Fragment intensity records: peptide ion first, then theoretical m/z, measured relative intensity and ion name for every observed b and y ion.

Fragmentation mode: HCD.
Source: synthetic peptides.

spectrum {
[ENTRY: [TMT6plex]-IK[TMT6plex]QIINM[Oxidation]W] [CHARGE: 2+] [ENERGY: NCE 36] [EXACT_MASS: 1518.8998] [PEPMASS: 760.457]
mz 205.10 intensity 0.05 (y1)
mz 343.25 intensity 0.08 (b1)
mz 352.13 intensity 0.06 (y2)
mz 466.18 intensity 0.03 (y3)
mz 471.33 intensity 0.64 (b4^2)
mz 527.87 intensity 0.44 (b5^2)
mz 584.89 intensity 1.00 (b6^2)
mz 658.41 intensity 0.08 (b7^2)
mz 700.51 intensity 0.10 (b2)
mz 828.57 intensity 0.23 (b3)
mz 941.65 intensity 0.20 (b4)
mz 1054.74 intensity 0.10 (b5)
mz 1168.78 intensity 0.10 (b6)
mz 1177.66 intensity 0.02 (y7)
}

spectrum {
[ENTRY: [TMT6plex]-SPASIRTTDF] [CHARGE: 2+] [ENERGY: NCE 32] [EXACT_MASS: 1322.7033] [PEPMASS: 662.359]
mz 166.09 intensity 0.02 (y1)
mz 281.11 intensity 0.03 (y2)
mz 317.20 intensity 0.28 (b1)
mz 421.26 intensity 0.10 (b6^2)
mz 471.78 intensity 0.02 (b7^2)
mz 485.29 intensity 0.05 (b3)
mz 504.26 intensity 0.01 (y9^2)
mz 522.31 intensity 0.04 (b8^2)
mz 572.32 intensity 0.11 (b4)
mz 579.82 intensity 1.00 (b9^2)
mz 639.31 intensity 0.01 (y5)
mz 685.41 intensity 0.08 (b5)
mz 752.39 intensity 0.01 (y6)
mz 839.43 intensity 0.02 (y7)
mz 910.46 intensity 0.03 (y8)
mz 1007.52 intensity 0.39 (y9)
}

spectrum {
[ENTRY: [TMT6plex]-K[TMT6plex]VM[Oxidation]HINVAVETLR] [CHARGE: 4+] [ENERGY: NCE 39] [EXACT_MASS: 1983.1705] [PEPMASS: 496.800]
mz 175.12 intensity 0.26 (y1)
mz 288.20 intensity 0.06 (y2)
mz 294.22 intensity 0.04 (b1^2)
mz 324.20 intensity 0.15 (b4^3)
mz 343.75 intensity 0.17 (b2^2)
mz 361.90 intensity 0.06 (b5^3)
mz 389.25 intensity 0.25 (y3)
mz 399.91 intensity 0.57 (b6^3)
mz 417.27 intensity 0.41 (b3^2)
mz 432.93 intensity 0.06 (b7^3)
mz 456.61 intensity 0.01 (b8^3)
mz 485.80 intensity 1.00 (b4^2)
mz 518.29 intensity 0.39 (y4)
mz 542.34 intensity 0.12 (b5^2)
mz 587.43 intensity 0.02 (b1)
mz 599.36 intensity 0.27 (b6^2)
mz 617.36 intensity 0.48 (y5)
mz 648.90 intensity 0.04 (b7^2)
mz 684.42 intensity 0.04 (b8^2)
mz 686.50 intensity 0.02 (b2)
mz 688.40 intensity 0.46 (y6)
mz 699.38 intensity 0.02 (y12^2)
mz 787.47 intensity 0.14 (y7)
mz 798.47 intensity 0.02 (b10^2)
mz 833.53 intensity 0.02 (b3)
mz 901.51 intensity 0.15 (y8)
}

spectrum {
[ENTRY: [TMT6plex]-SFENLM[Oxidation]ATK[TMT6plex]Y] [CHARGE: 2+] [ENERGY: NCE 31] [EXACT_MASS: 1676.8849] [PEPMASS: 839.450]
mz 317.20 intensity 0.51 (b1)
mz 464.27 intensity 0.31 (b2)
mz 539.34 intensity 0.64 (y2)
mz 593.31 intensity 0.80 (b3)
mz 640.39 intensity 0.52 (y3)
mz 707.36 intensity 0.79 (b4)
mz 711.42 intensity 0.74 (y4)
mz 748.91 intensity 0.66 (b9^2)
mz 820.44 intensity 1.00 (b5)
mz 858.46 intensity 0.32 (y5)
mz 967.48 intensity 0.25 (b6)
mz 971.54 intensity 0.15 (y6)
mz 1038.51 intensity 0.16 (b7)
mz 1085.59 intensity 0.25 (y7)
mz 1139.56 intensity 0.16 (b8)
mz 1214.63 intensity 0.17 (y8)
mz 1361.70 intensity 0.16 (y9)
}

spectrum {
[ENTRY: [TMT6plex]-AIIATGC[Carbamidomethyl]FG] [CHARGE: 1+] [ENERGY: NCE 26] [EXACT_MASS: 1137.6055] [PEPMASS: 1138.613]
mz 301.21 intensity 0.20 (b1)
mz 414.29 intensity 0.54 (b2)
mz 527.38 intensity 1.00 (b3)
mz 541.21 intensity 0.03 (y5)
mz 598.41 intensity 0.95 (b4)
mz 612.24 intensity 0.04 (y6)
mz 699.46 intensity 0.75 (b5)
mz 725.33 intensity 0.06 (y7)
mz 756.48 intensity 0.36 (b6)
mz 838.41 intensity 0.06 (y8)
mz 916.51 intensity 0.62 (b7)
mz 1063.58 intensity 0.57 (b8)
}

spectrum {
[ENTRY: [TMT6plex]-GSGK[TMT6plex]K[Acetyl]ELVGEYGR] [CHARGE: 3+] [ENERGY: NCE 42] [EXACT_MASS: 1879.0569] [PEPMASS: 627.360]
mz 175.12 intensity 0.86 (y1)
mz 232.14 intensity 0.19 (y2)
mz 287.19 intensity 0.23 (b1)
mz 374.22 intensity 0.13 (b2)
mz 394.76 intensity 0.15 (b4^2)
mz 395.20 intensity 0.88 (y3)
mz 397.21 intensity 0.01 (y7^2)
mz 431.25 intensity 0.07 (b3)
mz 479.81 intensity 0.24 (b5^2)
mz 524.25 intensity 0.05 (y4)
mz 544.33 intensity 1.00 (b6^2)
mz 581.27 intensity 0.34 (y5)
mz 600.87 intensity 0.48 (b7^2)
mz 650.41 intensity 0.20 (b8^2)
mz 678.92 intensity 0.22 (b9^2)
mz 680.34 intensity 0.19 (y6)
mz 725.42 intensity 0.02 (y10^2)
mz 743.44 intensity 0.22 (b10^2)
mz 753.93 intensity 0.04 (y11^2)
mz 793.42 intensity 0.24 (y7)
mz 797.44 intensity 0.05 (y12^2)
mz 824.97 intensity 0.02 (b11^2)
mz 853.48 intensity 0.11 (b12^2)
mz 922.46 intensity 0.12 (y8)
mz 1087.65 intensity 0.01 (b6)
mz 1092.57 intensity 0.09 (y9)
}

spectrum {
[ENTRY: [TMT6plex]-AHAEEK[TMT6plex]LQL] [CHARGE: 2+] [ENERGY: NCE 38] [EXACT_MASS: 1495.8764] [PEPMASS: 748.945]
mz 260.16 intensity 0.02 (y2)
mz 301.21 intensity 1.00 (b1)
mz 438.27 intensity 0.63 (b2)
mz 509.30 intensity 0.32 (b3)
mz 562.83 intensity 0.54 (b6^2)
mz 598.85 intensity 0.20 (y8^2)
mz 619.37 intensity 0.43 (b7^2)
mz 638.35 intensity 0.29 (b4)
mz 683.40 intensity 0.47 (b8^2)
mz 730.50 intensity 0.22 (y4)
mz 767.39 intensity 0.25 (b5)
mz 859.55 intensity 0.16 (y5)
mz 988.59 intensity 0.18 (y6)
mz 1059.62 intensity 0.28 (y7)
mz 1124.65 intensity 0.01 (b6)
mz 1196.68 intensity 0.22 (y8)
}

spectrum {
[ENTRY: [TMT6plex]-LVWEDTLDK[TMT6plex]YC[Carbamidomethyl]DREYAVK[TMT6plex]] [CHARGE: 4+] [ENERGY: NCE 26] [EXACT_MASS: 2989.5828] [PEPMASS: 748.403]
mz 343.25 intensity 0.11 (b1)
mz 376.28 intensity 0.12 (y1)
mz 442.32 intensity 0.10 (b2)
mz 475.34 intensity 0.06 (y2)
mz 497.80 intensity 0.36 (y6^2)
mz 546.38 intensity 0.06 (y3)
mz 555.31 intensity 0.04 (y7^2)
mz 597.33 intensity 0.80 (y10^3)
mz 628.40 intensity 0.02 (b3)
mz 635.33 intensity 0.04 (y8^2)
mz 635.67 intensity 0.03 (y11^3)
mz 707.05 intensity 1.00 (y13^3)
mz 709.44 intensity 0.04 (y4)
mz 716.86 intensity 0.04 (y9^2)
mz 718.37 intensity 0.13 (b13^3)
mz 745.39 intensity 0.13 (y14^3)
mz 757.44 intensity 0.07 (b4)
mz 761.39 intensity 0.06 (b14^3)
mz 779.95 intensity 0.06 (b9^2)
mz 788.40 intensity 0.03 (y15^3)
mz 838.49 intensity 0.07 (y5)
mz 850.43 intensity 0.17 (y16^3)
mz 861.48 intensity 0.05 (b10^2)
mz 872.47 intensity 0.38 (b5)
mz 883.45 intensity 0.19 (y17^3)
mz 895.49 intensity 0.03 (y10^2)
mz 941.49 intensity 0.03 (b11^2)
mz 953.00 intensity 0.04 (y11^2)
mz 973.52 intensity 0.04 (b6)
mz 999.01 intensity 0.26 (b12^2)
mz 1201.63 intensity 0.17 (b8)
}

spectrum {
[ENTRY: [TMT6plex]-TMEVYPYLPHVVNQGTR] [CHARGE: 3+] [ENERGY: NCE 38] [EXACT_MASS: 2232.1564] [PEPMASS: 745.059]
mz 175.12 intensity 0.13 (y1)
mz 276.17 intensity 0.02 (y2)
mz 331.22 intensity 0.11 (b1)
mz 333.19 intensity 0.05 (y3)
mz 455.75 intensity 0.29 (y8^2)
mz 461.25 intensity 0.08 (y4)
mz 462.26 intensity 0.11 (b2)
mz 504.27 intensity 0.20 (y9^2)
mz 560.81 intensity 0.01 (y10^2)
mz 575.29 intensity 0.16 (y5)
mz 591.30 intensity 0.70 (b3)
mz 674.36 intensity 0.47 (y6)
mz 690.37 intensity 1.00 (b4)
mz 773.43 intensity 0.46 (y7)
mz 853.43 intensity 0.83 (b5)
mz 910.49 intensity 0.15 (y8)
mz 950.49 intensity 0.05 (b6)
mz 1007.54 intensity 0.60 (y9)
mz 1113.55 intensity 0.13 (b7)
mz 1120.62 intensity 0.05 (y10)
mz 1226.63 intensity 0.03 (b8)
mz 1283.69 intensity 0.02 (y11)
mz 1380.74 intensity 0.03 (y12)
}